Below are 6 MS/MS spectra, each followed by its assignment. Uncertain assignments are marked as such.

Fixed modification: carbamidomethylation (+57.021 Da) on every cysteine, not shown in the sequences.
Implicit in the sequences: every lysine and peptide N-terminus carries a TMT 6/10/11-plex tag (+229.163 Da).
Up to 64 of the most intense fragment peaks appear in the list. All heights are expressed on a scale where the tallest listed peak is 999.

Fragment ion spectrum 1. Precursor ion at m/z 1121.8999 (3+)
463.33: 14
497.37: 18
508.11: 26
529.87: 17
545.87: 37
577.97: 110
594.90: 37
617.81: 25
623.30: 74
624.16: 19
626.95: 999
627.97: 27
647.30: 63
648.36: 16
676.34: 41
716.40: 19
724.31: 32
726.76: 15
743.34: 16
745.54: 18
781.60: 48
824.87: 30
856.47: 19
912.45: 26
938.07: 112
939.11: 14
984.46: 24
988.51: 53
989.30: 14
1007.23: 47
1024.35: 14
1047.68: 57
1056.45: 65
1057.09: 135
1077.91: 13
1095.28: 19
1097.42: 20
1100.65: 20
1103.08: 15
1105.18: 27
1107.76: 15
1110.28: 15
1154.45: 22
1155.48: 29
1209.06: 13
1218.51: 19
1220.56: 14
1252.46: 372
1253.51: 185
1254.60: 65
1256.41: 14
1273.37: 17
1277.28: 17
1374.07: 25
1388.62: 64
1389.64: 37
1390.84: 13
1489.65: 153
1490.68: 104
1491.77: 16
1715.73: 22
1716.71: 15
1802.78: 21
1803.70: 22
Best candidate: EAEALLQSM[Oxidation]GLTPESPIVPPPM[Oxidation]S[Phospho]PSSK (98%)
Modifications: oxidation on M9, oxidation on M22 and phosphorylation on S23 | Mass error: -0.5 ppm | Observed mass: 3362.678 Da
Peak annotations:
y9-H3PO4++ 577.97
y9++ 626.95
y4 647.30
y4 isotope 648.36
y10++ 676.34
b5 743.34
y12++ 781.60
y13++ 824.87
y15++ 938.07
b7 984.46
y16++ 988.51
b17++ 1007.23
b18-H2O++ 1047.68
b18++ 1056.45
b19++ 1105.18
y9-H3PO4 1154.45
y8 1155.48
b9 1218.51
y9 1252.46
b11 1388.62
b11 isotope 1389.64
b12 1489.65
b12 isotope 1490.68
b14 1715.73
b14 isotope 1716.71
b15 1802.78
b15 isotope 1803.70

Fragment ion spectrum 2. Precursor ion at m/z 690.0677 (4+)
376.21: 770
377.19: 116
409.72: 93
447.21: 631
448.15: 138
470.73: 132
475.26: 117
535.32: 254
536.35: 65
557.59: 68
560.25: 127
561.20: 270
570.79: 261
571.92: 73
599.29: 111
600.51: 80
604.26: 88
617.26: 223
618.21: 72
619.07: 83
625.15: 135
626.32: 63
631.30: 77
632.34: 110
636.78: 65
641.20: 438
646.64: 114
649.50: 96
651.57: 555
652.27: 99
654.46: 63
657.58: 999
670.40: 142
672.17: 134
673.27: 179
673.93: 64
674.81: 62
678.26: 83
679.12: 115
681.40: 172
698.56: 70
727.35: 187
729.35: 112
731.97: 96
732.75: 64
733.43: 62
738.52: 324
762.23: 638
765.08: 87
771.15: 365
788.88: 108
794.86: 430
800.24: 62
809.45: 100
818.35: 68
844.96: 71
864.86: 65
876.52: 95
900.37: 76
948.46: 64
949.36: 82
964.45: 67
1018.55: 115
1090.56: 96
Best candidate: not identified
Observed mass: 2756.242 Da

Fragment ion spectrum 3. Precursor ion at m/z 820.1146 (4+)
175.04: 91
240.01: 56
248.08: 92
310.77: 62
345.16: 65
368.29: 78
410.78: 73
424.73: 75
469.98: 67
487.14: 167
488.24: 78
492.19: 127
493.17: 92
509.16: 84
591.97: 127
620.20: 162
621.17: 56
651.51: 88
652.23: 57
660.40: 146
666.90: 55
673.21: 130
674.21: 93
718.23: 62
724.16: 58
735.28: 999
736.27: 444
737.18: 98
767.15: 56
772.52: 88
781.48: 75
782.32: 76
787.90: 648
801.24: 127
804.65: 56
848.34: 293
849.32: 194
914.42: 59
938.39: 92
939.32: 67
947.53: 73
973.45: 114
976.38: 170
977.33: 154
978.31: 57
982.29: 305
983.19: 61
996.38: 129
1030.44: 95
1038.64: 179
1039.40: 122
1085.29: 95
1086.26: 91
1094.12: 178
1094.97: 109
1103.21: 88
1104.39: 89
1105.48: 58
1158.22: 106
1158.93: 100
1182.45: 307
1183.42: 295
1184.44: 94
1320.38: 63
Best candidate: DFQDIQQLS[Phospho]SEENDHPFHQGEGPGTR (75%) / DFQDIQQLSS[Phospho]EENDHPFHQGEGPGTR (20%)
The site of the modification is ambiguous.
Observed mass: 3276.429 Da
Peak annotations under the best match:
y1 175.04
b1 345.16
y5 487.14
b2 492.19
y11++ 591.97
b3 620.20
b3 isotope 621.17
y12++ 660.40
y7 673.21
b4 735.28
b4 isotope 736.27
y8 801.24
b5 848.34
b5 isotope 849.32
y9 938.39
y9 isotope 939.32
y17++ 947.53
b6 976.38
b23+++ or y18-H3PO4++ 982.29
y19-H3PO4++ 1038.64
y10 1085.29
b7 1104.39
b7 isotope 1105.48
y11 1182.45
y23-H2O++ 1320.38

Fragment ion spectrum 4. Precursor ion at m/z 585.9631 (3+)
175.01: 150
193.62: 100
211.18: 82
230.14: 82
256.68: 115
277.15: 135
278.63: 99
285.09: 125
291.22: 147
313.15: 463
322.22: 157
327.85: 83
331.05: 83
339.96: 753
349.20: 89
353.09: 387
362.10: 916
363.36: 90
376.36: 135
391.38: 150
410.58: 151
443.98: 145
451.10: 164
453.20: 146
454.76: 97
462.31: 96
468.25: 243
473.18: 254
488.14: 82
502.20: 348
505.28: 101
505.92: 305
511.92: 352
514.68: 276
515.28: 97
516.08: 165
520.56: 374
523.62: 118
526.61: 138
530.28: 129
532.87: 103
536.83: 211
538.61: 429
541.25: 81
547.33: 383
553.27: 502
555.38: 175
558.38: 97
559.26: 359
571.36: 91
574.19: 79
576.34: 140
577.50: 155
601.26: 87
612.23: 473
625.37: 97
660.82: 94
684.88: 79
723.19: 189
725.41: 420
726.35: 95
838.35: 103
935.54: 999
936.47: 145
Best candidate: RS[Phospho]TS[Phospho]PIIGSPPVR (65%) / RST[Phospho]S[Phospho]PIIGSPPVR (30%)
The site of the modification is ambiguous.
Observed mass: 1754.867 Da
Peak annotations under the best match:
y1 175.01
b1++ 193.62
b2++ 277.15
b3-H3PO4++ or y5++ 278.63
b3++ 327.85
b4-H3PO4++ 362.10
y7++ 363.36
y4 468.25
y5 555.38
b8++ 601.26
y6 612.23
y7 725.41
y7 isotope 726.35
y9 935.54
y9 isotope 936.47

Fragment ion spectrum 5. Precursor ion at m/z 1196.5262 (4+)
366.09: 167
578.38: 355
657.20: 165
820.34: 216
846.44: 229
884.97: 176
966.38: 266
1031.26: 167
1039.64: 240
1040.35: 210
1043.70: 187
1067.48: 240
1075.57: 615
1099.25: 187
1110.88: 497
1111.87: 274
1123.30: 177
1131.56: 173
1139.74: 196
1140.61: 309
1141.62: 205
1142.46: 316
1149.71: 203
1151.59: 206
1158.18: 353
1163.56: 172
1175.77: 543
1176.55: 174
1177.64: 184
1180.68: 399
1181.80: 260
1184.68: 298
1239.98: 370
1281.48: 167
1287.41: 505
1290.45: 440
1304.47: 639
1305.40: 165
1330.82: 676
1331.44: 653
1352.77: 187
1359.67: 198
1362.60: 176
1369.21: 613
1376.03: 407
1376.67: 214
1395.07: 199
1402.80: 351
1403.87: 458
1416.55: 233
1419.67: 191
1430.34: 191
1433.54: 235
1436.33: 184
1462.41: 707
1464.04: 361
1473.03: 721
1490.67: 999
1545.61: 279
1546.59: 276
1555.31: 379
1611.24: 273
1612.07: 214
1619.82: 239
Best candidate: ISS[Phospho]LSFTLEEEEEGGEEEEEAAM[Oxidation]YEEEM[Oxidation]EREEITTK (30%) / IS[Phospho]SLSFTLEEEEEGGEEEEEAAM[Oxidation]YEEEM[Oxidation]EREEITTK (30%) / ISSLS[Phospho]FTLEEEEEGGEEEEEAAM[Oxidation]YEEEM[Oxidation]EREEITTK (30%) / ISSLSFT[Phospho]LEEEEEGGEEEEEAAM[Oxidation]YEEEM[Oxidation]EREEITTK (5%)
The site of the modification is ambiguous.
Observed mass: 4782.076 Da
Peak annotations under the best match:
y3 578.38
y5 820.34
b6-H3PO4 846.44
y12++ 884.97
y13++ 966.38
y15++ 1075.57
y16++ 1110.88
y26+++ 1123.30
y18++ 1239.98
b9 1287.41
y19++ 1304.47
y20++ 1369.21
b10 1416.55
y21++ 1433.54
y22++ 1462.41
y23++ 1490.67
b11 1545.61
b11 isotope 1546.59
y24++ 1555.31
y25++ 1619.82

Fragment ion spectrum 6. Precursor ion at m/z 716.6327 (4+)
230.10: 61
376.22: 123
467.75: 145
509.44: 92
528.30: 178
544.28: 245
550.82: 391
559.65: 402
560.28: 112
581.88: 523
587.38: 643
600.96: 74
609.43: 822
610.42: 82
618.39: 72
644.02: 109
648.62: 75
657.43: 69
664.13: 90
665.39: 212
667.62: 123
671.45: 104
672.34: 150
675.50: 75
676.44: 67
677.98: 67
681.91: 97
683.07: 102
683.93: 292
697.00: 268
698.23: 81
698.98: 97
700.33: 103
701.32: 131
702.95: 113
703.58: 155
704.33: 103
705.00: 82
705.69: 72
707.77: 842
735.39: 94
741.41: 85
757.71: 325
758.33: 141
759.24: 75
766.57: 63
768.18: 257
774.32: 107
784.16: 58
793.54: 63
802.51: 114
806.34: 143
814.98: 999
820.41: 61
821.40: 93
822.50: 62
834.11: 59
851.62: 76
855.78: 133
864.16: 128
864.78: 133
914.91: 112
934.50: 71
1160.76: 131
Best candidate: NALPPVLTTVNGQS[Phospho]PPEHSAPAK (98%)
Modifications: phosphorylation on S14 | Mass error: -1.0 ppm | Observed mass: 2862.502 Da
Peak annotations:
y1 376.22
b3 528.30
y3 544.28
y9++ 581.88
y10++ 665.39
b11++ 675.50
y17+++ 681.91
y12++ 757.71
b13++ 768.18
a6 793.54
b14-H3PO4++ 802.51
y13++ 814.98
b6 or y6-H2O 821.40
y14++ 864.78
y15++ 914.91
b7 934.50
b20++ 1160.76

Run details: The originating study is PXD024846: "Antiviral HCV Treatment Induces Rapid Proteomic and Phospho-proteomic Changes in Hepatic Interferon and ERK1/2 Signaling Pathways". The specimen is from Homo sapiens. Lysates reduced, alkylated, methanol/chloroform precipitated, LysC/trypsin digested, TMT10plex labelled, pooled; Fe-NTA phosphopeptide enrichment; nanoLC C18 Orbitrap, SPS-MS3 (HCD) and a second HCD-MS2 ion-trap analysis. What were the spectra measured on? Orbitrap Fusion. Fragment tolerance: 0.5 m/z.